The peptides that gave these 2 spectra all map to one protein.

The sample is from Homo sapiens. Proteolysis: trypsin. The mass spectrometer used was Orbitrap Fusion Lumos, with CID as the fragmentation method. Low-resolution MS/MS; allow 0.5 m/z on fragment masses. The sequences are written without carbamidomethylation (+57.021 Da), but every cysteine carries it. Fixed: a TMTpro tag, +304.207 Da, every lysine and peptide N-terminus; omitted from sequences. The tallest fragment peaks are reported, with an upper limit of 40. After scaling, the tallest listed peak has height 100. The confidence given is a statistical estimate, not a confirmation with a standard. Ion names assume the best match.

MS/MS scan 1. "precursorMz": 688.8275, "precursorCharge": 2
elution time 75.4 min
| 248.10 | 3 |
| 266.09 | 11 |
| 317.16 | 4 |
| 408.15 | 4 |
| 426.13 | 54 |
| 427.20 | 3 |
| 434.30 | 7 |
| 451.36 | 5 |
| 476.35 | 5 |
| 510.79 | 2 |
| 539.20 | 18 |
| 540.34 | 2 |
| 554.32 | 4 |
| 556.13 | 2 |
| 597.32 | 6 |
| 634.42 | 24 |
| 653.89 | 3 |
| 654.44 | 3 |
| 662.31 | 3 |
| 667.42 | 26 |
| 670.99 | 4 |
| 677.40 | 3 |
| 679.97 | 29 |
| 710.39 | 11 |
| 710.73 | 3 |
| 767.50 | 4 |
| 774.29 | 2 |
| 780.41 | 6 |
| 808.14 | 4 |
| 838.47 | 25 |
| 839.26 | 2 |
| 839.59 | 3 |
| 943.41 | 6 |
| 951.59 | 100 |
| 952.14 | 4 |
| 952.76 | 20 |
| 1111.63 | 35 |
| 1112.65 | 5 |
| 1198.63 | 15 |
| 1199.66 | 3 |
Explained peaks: 266.09 y2 +SC, 426.13 y3 +C, 539.20 y4 +I, 667.42 y6 +GA, 780.41 y7 +L, 943.41 y8 +Y, 434.30 b1 +E, 597.32 b2 +Y, 710.39 b3 +L, 767.50 b4 +G, 838.47 b5 +A, 951.59 b6 +I, 1111.63 b7 +C, 1198.63 b8 +S, 248.10 y2-H2O, 408.15 y3-H2O, 679.97 p-H2O++, 427.20 y3 iso1, 540.34 y4 iso1, 1112.65 b7 iso1, 1199.66 b8 iso1
Peptide call: EYLGAICSC, 0.99

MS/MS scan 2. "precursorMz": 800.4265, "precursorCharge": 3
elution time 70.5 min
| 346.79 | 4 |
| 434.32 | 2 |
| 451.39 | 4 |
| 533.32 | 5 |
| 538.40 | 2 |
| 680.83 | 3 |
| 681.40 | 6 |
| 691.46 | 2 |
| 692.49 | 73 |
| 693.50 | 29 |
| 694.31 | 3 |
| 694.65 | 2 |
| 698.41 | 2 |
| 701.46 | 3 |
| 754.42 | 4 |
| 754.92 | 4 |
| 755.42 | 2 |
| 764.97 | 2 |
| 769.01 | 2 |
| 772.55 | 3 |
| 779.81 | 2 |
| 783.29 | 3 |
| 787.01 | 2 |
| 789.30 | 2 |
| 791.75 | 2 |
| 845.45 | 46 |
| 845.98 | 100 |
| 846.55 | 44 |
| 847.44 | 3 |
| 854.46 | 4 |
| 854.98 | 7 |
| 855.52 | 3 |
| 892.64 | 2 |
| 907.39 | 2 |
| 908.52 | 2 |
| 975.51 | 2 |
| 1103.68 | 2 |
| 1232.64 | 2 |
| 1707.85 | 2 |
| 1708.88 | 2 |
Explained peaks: 451.39 y1 +K, 538.40 y2 +S, 692.49 y4 +PG, 346.79 y4++, 791.75 y5 +V, 892.64 y6 +T, 1103.68 b9, 680.83 b11++ +QE, 754.42 b12++ +F, 1707.85 b14 +TV, 854.46 b14++, 845.45 b14-H2O++, 693.50 y4 iso1, 1708.88 b14 iso1
Peptide call: GETGGNSPVQEFTVPGSK, 0.99

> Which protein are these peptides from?
Fibronectin (FN1, P02751).